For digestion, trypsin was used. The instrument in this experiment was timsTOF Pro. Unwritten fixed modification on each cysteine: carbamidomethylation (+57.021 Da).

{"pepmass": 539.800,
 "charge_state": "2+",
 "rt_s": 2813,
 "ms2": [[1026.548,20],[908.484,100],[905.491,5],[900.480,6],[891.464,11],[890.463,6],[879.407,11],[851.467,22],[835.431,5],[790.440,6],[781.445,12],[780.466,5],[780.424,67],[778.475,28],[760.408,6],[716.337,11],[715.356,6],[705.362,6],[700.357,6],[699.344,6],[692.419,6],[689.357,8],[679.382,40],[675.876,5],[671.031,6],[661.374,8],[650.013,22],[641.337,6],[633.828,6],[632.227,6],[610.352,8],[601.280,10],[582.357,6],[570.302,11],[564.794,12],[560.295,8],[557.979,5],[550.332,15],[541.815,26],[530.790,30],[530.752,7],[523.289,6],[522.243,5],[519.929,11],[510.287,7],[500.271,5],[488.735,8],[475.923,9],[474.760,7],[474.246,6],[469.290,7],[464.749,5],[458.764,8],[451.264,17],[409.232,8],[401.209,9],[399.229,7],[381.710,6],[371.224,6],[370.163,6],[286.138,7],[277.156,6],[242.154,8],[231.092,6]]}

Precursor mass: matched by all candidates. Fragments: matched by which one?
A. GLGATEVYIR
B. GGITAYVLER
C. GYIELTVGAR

Final answer: A, GLGATEVYIR. Compare the matched b and y ions: 6 for A, 2 for B and 0 for C.

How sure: secure, 99%
Fragment ions:
  908.484 y8
  780.424 y6
  679.382 y5
  530.790 p-H2O²⁺
  851.467 y7
  451.264 y3
  550.332 y4
  891.464 y8-NH3
  661.374 y5-H2O
  277.156 internal YI
  381.710 y6-H2O²⁺
  890.463 y8-H2O